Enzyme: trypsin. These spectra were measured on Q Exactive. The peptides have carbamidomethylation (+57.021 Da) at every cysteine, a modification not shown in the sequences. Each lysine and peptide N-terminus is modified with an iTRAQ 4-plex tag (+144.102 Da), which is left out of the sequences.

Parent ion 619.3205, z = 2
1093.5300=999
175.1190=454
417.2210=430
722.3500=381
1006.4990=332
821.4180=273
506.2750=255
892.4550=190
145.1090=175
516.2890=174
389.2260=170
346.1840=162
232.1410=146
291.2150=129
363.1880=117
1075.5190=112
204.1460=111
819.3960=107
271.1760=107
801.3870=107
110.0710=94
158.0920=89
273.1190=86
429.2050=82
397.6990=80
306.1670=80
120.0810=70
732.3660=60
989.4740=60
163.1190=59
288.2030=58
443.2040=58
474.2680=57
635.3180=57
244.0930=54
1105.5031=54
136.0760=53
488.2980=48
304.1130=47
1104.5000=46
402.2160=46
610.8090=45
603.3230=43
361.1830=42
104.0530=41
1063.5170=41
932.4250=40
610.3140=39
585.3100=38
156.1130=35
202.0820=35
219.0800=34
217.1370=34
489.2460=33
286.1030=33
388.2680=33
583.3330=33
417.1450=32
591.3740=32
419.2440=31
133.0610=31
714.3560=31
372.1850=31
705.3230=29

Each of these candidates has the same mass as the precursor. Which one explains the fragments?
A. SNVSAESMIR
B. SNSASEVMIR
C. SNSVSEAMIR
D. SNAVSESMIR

D, which is SNAVSESMIR.

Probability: 99%
Annotated peaks:
104.0530,imm(M)
145.1090,tag ion
158.0920,y1-17
175.1190,y1
204.1460,a1
219.0800,int SM
232.1410,b1
271.1760,y2-17
286.1030,int SES-18
288.2030,y2
304.1130,int SES
346.1840,b2
372.1850,int NAVS
389.2260,a3
402.2160,y3-17
417.2210,b3
419.2440,y3
488.2980,a4
489.2460,y4-17
506.2750,y4
516.2890,b4
585.3100,b5-18
603.3230,b5
610.3140,prec-18^2
610.8090,prec-17^2
635.3180,y5
705.3230,y6-17
714.3560,b6-18
722.3500,y6
732.3660,b6
801.3870,b7-18
819.3960,b7
821.4180,y7
892.4550,y8
932.4250,b8-18
989.4740,y9-17
1006.4990,y9
1063.5170,b9